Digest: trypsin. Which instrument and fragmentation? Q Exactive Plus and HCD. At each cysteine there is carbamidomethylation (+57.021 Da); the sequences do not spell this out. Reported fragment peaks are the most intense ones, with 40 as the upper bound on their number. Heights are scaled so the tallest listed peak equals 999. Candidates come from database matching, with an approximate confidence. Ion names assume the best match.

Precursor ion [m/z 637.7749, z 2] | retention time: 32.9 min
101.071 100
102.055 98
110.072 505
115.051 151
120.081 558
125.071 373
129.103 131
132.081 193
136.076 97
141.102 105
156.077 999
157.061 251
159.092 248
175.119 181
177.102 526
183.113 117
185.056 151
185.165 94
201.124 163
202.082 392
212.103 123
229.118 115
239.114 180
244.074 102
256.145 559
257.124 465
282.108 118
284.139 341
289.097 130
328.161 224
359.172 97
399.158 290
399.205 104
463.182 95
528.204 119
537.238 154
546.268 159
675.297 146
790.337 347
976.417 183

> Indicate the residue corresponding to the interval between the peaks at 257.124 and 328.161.
Peak-to-peak difference 71.037; matches alanine (A), residue mass 71.037.

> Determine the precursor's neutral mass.
Neutral mass: 1273.535 Da; formula: (m/z − 1.00728) × 2.

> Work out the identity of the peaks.
E immonium 102.055
H immonium 110.072
F immonium 120.081
y1 156.077
W immonium 159.092
b2-NH3 185.056
b2 202.082
internal NP 212.103
y2-H2O 239.114
internal PW-CO 256.145
y2 257.124
b3-NH3 282.108
internal PW 284.139
y3 328.161
internal DEFA 463.182
y9++ 537.238
y5 546.268
y7 790.337
y8 976.417

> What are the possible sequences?
SNPWDEFAATH (99%)

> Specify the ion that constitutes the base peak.
The m/z 156.077 peak is y1, meaning the last residue (H), charge 1+.

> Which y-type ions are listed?
y1, y2, y3, y5, y7, y8 and y9.